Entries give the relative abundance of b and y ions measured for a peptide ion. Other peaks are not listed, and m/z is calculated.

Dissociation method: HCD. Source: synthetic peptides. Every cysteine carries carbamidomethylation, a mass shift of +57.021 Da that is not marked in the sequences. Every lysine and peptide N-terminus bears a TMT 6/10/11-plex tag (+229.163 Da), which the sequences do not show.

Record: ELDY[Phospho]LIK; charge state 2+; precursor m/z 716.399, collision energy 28
	359.213 | 62 (b1)
	376.276 | 100 (y1)
	472.297 | 31 (b2)
	489.360 | 16 (y2)
	587.324 | 85 (b3)
	602.444 | 10 (y3)
	830.353 | 9 (b4)
	845.474 | 61 (y4)
	960.500 | 23 (y5)
	1056.522 | 29 (b6)
	1073.584 | 21 (y6)

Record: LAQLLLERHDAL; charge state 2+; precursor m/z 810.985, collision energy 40
	343.254 | 100 (b1)
	414.291 | 55 (b2)
	455.225 | 23 (y4)
	542.350 | 74 (b3)
	583.877 | 21 (b8++)
	611.326 | 26 (y5)
	652.406 | 8 (b9++)
	655.434 | 76 (b4)
	709.919 | 57 (b10++)
	740.369 | 13 (y6)
	768.518 | 56 (b5)
	853.453 | 14 (y7)
	881.602 | 20 (b6)
	966.537 | 17 (y8)
	1010.645 | 19 (b7)
	1079.621 | 10 (y9)
	1207.679 | 10 (y10)
	1278.716 | 33 (y11)

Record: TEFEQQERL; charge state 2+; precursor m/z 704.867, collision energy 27
	288.203 | 62 (y2)
	331.218 | 39 (b1)
	460.260 | 71 (b2)
	607.329 | 26 (b3)
	639.320 | 81 (b8++)
	673.363 | 78 (y5)
	736.371 | 100 (b4)
	802.405 | 14 (y6)
	864.430 | 32 (b5)
	949.474 | 39 (y7)
	992.489 | 22 (b6)
	1078.516 | 21 (y8)
	1121.531 | 37 (b7)

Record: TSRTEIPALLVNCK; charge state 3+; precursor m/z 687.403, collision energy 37
	268.657 | 3 (y2++)
	287.679 | 3 (b3++)
	325.678 | 5 (y3++)
	331.218 | 3 (b1)
	338.203 | 3 (b4++)
	376.276 | 53 (y1)
	402.724 | 34 (b5++)
	459.266 | 12 (b6++)
	488.297 | 1 (y6++)
	507.793 | 19 (b7++)
	536.306 | 42 (y2)
	543.311 | 67 (b8++)
	572.341 | 3 (y8++)
	599.853 | 84 (b9++)
	650.349 | 100 (y3)
	656.395 | 53 (b10++)
	705.930 | 8 (b11++)
	749.418 | 62 (y4)
	762.951 | 4 (b12++)
	804.441 | 18 (b5)
	862.502 | 25 (y5)
	917.525 | 15 (b6)
	975.586 | 7 (y6)
	1014.578 | 3 (b7)
	1046.623 | 4 (y7)
	1085.615 | 23 (b8)
	1143.676 | 8 (y8)
	1198.699 | 21 (b9)
	1311.783 | 8 (b10)